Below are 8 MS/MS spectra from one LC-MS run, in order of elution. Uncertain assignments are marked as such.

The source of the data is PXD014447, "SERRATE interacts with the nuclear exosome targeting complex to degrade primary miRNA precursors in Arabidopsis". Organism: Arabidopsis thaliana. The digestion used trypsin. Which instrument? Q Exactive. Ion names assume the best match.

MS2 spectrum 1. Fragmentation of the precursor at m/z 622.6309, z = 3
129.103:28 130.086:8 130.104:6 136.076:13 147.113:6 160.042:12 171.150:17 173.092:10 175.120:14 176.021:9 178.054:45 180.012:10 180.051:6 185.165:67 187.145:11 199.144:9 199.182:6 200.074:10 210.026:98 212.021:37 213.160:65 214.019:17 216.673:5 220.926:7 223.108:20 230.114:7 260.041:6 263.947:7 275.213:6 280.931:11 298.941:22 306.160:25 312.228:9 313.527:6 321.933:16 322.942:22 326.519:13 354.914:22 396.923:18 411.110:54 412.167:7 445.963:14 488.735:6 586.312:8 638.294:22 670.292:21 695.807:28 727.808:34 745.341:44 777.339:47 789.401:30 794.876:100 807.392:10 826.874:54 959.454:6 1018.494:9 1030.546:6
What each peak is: [(175.120, "y1"), (185.165, "a2"), (213.160, "b2"), (306.160, "y2"), (312.228, "b3"), (488.735, "y9 2+"), (638.294, "y12-CH4SO 2+"), (670.292, "y12 2+"), (695.807, "y13-CH4SO 2+"), (727.808, "y13 2+"), (745.341, "y14-CH4SO 2+"), (777.339, "y14 2+"), (794.876, "y15-CH4SO 2+"), (826.874, "y15 2+")]
Proposed sequence: IVVVDSEM[Oxidation]PSRGGSEMR via the M+1 peak
Match confidence: very likely

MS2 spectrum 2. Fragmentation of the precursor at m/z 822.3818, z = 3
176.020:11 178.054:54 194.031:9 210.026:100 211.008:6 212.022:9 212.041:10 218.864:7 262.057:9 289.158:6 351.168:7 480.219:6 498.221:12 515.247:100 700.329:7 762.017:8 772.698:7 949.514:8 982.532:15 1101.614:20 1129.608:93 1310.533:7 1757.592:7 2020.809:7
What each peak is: none
Proposed sequence: unidentified

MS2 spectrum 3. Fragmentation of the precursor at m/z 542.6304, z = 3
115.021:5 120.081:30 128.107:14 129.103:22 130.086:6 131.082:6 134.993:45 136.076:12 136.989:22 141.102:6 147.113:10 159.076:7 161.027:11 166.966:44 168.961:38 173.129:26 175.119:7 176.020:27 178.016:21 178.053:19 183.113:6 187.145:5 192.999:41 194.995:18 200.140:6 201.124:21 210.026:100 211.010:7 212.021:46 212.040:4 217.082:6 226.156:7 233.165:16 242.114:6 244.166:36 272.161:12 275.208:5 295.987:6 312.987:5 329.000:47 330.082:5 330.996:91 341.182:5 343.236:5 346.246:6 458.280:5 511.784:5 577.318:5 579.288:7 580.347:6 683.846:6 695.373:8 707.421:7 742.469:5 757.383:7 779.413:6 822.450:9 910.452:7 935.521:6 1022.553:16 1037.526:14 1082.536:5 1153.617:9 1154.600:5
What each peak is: [(129.103, "y1-H2O"), (130.086, "y1-NH3"), (147.113, "y1"), (173.129, "a2"), (183.113, "b2-H2O"), (201.124, "b2"), (226.156, "y2-H2O"), (244.166, "y2"), (341.182, "b4-H2O"), (343.236, "y3"), (511.784, "y10 2+"), (707.421, "y7"), (822.450, "y8"), (935.521, "y9"), (1022.553, "y10"), (1153.617, "y11")]
Proposed sequence: VTSALMSIDGHGLVPK via the M+1 peak
Match confidence: near certain

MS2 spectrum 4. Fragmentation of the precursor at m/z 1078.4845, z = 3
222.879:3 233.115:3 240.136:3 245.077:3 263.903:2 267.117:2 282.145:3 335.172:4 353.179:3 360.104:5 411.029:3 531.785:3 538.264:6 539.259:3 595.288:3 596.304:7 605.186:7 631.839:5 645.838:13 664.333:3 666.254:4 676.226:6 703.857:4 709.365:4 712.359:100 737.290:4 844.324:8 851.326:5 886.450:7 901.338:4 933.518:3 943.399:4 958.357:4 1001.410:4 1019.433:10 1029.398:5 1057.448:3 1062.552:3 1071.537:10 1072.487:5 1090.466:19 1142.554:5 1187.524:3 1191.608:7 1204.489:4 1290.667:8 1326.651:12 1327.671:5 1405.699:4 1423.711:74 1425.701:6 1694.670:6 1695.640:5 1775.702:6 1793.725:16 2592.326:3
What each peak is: [(233.115, "y2"), (240.136, "int(PAA)"), (245.077, "int(DE)"), (267.117, "a2"), (282.145, "int(PPS)"), (353.179, "int(PPSA)"), (360.104, "int(DED)"), (666.254, "b6"), (703.857, "y15-NH3 2+"), (712.359, "y15 2+"), (737.290, "b7"), (851.326, "b9"), (886.450, "y8"), (1001.410, "b11-H2O"), (1019.433, "b11"), (1071.537, "y11"), (1090.466, "b12"), (1142.554, "y12"), (1204.489, "b14"), (1326.651, "y14"), (1405.699, "y15-H2O"), (1423.711, "y15")]
Proposed sequence: MYQGGEAGGPAAGGM[Oxidation]DEDVPPSAGGAGPKIEEVD via the M+1 peak
Match confidence: very likely

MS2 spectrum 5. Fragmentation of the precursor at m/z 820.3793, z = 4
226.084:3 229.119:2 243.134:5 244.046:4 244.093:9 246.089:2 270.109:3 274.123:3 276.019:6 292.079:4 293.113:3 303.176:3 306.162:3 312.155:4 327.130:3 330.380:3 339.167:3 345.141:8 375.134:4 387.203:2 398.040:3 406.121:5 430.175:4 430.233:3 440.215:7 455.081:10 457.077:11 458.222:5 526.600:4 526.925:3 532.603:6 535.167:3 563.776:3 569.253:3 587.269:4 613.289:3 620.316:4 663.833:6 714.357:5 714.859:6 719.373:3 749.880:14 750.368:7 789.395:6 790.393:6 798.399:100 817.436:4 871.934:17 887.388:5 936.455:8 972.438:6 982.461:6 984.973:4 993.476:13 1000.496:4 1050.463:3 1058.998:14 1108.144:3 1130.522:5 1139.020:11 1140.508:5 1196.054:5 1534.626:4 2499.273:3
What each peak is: [(226.084, "b3-H2O"), (243.134, "int(LE)"), (244.093, "b3"), (274.123, "int(LC[Carbamidomethyl])"), (292.079, "int(C[Carbamidomethyl]M)"), (327.130, "b4-H2O"), (345.141, "b4"), (375.134, "int(MNE)"), (406.121, "int(C[Carbamidomethyl]MN)"), (430.175, "int(ENW)"), (430.233, "a5"), (440.215, "b5-H2O"), (458.222, "b5"), (532.603, "y14 3+"), (535.167, "int(C[Carbamidomethyl]MNE)"), (563.776, "y9 2+"), (569.253, "b6-H2O"), (587.269, "b6"), (620.316, "y10 2+"), (663.833, "y11 2+"), (714.357, "y12 2+"), (714.859, "y12 2+ 13C"), (749.880, "y13 2+"), (789.395, "y14-H2O 2+"), (798.399, "y14 2+"), (817.436, "y6"), (871.934, "y15 2+"), (887.388, "b8"), (936.455, "y16 2+"), (972.438, "y8-NH3"), (982.461, "b9-H2O"), (984.973, "y17-NH3 2+"), (993.476, "y17 2+"), (1058.998, "y18 2+"), (1139.020, "y19 2+"), (1534.626, "b13")]
Proposed sequence: GADTLENWLC[Carbamidomethyl]MNEFPATSIHGDRTQQER via the M+2 peak
Match confidence: near certain

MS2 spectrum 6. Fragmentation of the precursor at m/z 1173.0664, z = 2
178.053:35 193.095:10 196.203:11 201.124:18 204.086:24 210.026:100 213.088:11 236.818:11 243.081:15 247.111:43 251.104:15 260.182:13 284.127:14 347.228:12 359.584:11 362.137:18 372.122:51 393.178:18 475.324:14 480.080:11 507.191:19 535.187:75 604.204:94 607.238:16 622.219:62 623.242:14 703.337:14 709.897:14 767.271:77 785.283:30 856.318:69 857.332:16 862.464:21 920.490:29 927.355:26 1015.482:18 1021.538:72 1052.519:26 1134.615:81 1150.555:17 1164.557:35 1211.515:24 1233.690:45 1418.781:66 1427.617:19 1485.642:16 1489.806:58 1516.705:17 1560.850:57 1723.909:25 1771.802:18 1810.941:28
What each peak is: [(201.124, "int(TV)"), (243.081, "b2"), (251.104, "int(YS)"), (347.228, "y3"), (372.122, "b3"), (393.178, "int(SYAA)"), (475.324, "y4"), (507.191, "a4"), (535.187, "b4"), (604.204, "b5-H2O"), (622.219, "b5"), (709.897, "y13 2+"), (767.271, "b6-H2O"), (785.283, "b6"), (856.318, "b7"), (862.464, "y16 2+"), (920.490, "y8"), (927.355, "b8"), (1021.538, "y9"), (1134.615, "y10"), (1164.557, "p-NH3 2+"), (1211.515, "b11"), (1233.690, "y11"), (1418.781, "y13"), (1489.806, "y14"), (1560.850, "y15"), (1723.909, "y16"), (1810.941, "y17")]
Proposed sequence: C[Pyro-carbamidomethyl]VEYSYAAGQVITGSWDKTVK
Match confidence: likely

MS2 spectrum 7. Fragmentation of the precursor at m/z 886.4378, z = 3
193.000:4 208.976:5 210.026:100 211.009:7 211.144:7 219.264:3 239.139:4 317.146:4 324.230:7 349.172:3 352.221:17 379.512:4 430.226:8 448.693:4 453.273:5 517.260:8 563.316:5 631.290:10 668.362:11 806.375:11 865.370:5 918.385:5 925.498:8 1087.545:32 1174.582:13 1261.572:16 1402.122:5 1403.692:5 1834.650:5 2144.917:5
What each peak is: [(349.172, "y3"), (430.226, "y4-H2O"), (631.290, "y12 2+"), (865.370, "y8"), (925.498, "b9"), (1261.572, "y12")]
Proposed sequence: TPSDVILQALLDEPGIEGDNMVDSK via the M+1 peak
Match confidence: toss-up

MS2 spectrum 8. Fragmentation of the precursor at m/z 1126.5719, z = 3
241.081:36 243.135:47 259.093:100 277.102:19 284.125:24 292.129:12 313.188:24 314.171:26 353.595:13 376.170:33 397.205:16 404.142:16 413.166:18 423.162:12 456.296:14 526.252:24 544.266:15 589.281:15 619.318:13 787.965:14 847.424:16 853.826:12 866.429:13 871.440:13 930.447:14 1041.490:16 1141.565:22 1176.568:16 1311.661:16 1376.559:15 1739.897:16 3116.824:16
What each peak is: [(243.135, "b2"), (259.093, "y2-H2O"), (277.102, "y2"), (284.125, "int(PAD)"), (313.188, "int(VNV)"), (314.171, "b3"), (376.170, "y3"), (397.205, "b4-H2O"), (413.166, "int(EPAD)"), (526.252, "b5-H2O"), (544.266, "b5"), (589.281, "y5"), (1041.490, "b10"), (1141.565, "b21 2+")]
Proposed sequence: IEATEPADITVKEDNNLSLVEYELVNVVEE via the M+3 peak
Match confidence: very likely